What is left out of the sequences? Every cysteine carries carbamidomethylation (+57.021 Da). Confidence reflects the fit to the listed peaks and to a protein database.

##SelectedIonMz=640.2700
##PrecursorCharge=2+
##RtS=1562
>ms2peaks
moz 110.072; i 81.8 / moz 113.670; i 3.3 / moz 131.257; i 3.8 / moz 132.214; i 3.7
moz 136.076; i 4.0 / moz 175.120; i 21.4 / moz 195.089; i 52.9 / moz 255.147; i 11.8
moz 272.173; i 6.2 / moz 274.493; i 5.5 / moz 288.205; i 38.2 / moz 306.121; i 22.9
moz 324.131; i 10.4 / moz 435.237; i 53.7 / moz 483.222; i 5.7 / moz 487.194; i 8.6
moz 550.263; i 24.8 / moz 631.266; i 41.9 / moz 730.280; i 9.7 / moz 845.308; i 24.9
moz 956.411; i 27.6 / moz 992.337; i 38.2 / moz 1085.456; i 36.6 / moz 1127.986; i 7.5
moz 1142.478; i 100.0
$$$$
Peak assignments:
110.07 → immonium H
136.08 → immonium Y
175.12 → y1
195.09 → b2
255.15 → y2-NH3
272.17 → y2
306.12 → b3-H2O
324.13 → b3
435.24 → y3
487.19 → b4
550.26 → y4
631.27 → prec-H2O²⁺
730.28 → b6
845.31 → b7
956.41 → y7
1085.46 → y8
1142.48 → y9
Leading candidate: HGEYQDDYPR
Certainty: 0.99
Modifications: none; Mass error: -0.8 ppm; Bonds covered: 8 of 9; Precursor neutral mass: 1278.525 Da; Stretches of unproven order: Q5-D6

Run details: Species sampled: Homo sapiens. The peptide ions were fragmented by HCD.